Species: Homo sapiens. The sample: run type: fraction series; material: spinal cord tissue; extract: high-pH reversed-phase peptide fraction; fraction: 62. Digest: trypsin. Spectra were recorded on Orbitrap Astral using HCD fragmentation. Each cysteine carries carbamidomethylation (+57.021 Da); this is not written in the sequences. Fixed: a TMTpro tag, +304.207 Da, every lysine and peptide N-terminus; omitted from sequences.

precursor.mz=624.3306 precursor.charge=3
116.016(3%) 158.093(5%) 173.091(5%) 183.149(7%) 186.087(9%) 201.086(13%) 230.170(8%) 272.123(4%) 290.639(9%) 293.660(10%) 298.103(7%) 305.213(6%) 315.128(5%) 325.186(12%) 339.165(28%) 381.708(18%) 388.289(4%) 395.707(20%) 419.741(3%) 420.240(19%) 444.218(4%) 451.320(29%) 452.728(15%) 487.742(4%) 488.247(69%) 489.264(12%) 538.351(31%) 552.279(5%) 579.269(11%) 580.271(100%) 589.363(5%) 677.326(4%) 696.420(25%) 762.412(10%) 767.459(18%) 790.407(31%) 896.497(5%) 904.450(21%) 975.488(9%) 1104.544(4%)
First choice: DCPLNAEAASSK
Est. probability: 99%
Precursor mass error: -2.8 ppm | Cleavages seen: 10 of 11 | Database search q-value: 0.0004 | From protein: AP-1 complex subunit beta-1 (AP1B1, Q10567) | Position in protein: 865-876 | Taxon: Homo sapiens | Measured neutral mass: 1869.970 Da | Residues the ladder does not order: A9-S10
Matched peaks: 158.093 -> NA-CO internal, 173.091 -> AE-CO internal, 186.087 -> NA internal, 201.086 -> AE internal, 272.123 -> AEA internal, 305.213 -> tag ion, 315.128 -> NAE internal, 325.186 -> PLN internal, 420.240 -> b1, 451.320 -> y1, 538.351 -> y2, 552.279 -> a2, 580.271 -> b2, 677.326 -> b3, 696.420 -> y4, 762.412 -> a4, 767.459 -> y5, 790.407 -> b4, 896.497 -> y6, 904.450 -> b5, 975.488 -> b6